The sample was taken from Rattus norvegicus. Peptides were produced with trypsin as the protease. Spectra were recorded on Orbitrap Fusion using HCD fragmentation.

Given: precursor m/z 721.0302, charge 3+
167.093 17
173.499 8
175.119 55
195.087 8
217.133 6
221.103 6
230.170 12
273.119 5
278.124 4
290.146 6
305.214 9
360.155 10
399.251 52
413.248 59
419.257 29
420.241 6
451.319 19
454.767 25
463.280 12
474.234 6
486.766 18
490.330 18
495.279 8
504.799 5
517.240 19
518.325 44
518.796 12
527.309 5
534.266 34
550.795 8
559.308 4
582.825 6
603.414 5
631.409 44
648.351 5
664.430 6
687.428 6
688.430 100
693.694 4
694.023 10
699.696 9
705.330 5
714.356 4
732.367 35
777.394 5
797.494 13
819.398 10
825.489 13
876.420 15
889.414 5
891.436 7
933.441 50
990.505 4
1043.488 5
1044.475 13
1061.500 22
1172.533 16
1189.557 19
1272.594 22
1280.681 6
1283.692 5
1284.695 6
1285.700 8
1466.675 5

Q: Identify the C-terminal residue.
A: Arginine (R).

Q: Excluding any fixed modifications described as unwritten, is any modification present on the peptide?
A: Yes, list a TMTpro tag on the N-terminus and oxidation on M6.

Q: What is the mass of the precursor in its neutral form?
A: Computed: 2160.069 Da. Method: (m/z − 1.00728) × 3.

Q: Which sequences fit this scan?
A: [+304.2071]-NVLGHM[+15.9949]QQGGSPTPFDR - firm

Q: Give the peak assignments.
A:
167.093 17 int(GH-28)
173.499 8 n/a
175.119 55 y1
195.087 8 int(GH)
217.133 6 n/a
221.103 6 n/a
230.170 12 n/a
273.119 5 y2-17
278.124 4 n/a
290.146 6 y2
305.214 9 intact tag
360.155 10 int(PFD)
399.251 52 n/a
413.248 59 b5(2+)
419.257 29 b1
420.241 6 n/a
451.319 19 n/a
454.767 25 n/a
463.280 12 n/a
474.234 6 n/a
486.766 18 b6(2+)
490.330 18 a2
495.279 8 n/a
504.799 5 n/a
517.240 19 y4-17
518.325 44 b2
518.796 12 n/a
527.309 5 n/a
534.266 34 y4
550.795 8 b7(2+)
559.308 4 n/a
582.825 6 n/a
603.414 5 a3
631.409 44 b3
648.351 5 n/a
664.430 6 n/a
687.428 6 n/a
688.430 100 b4
693.694 4 n/a
694.023 10 n/a
699.696 9 parent-64(3+)
705.330 5 n/a
714.356 4 y6-18
732.367 35 y6
777.394 5 n/a
797.494 13 a5
819.398 10 y7
825.489 13 b5
876.420 15 y8
889.414 5 n/a
891.436 7 n/a
933.441 50 y9
990.505 4 n/a
1043.488 5 y10-18
1044.475 13 y10-17
1061.500 22 y10
1172.533 16 y11-17
1189.557 19 y11
1272.594 22 y12-64
1280.681 6 n/a
1283.692 5 n/a
1284.695 6 n/a
1285.700 8 n/a
1466.675 5 y14-64
Looks chimeric with: [+304.2071]-DDLENVK[+304.2071], 2+, precursor 720.91. Ions: y1 451.319, b3 648.351, y3 664.430, b4 777.394, b5 891.436, b6 990.505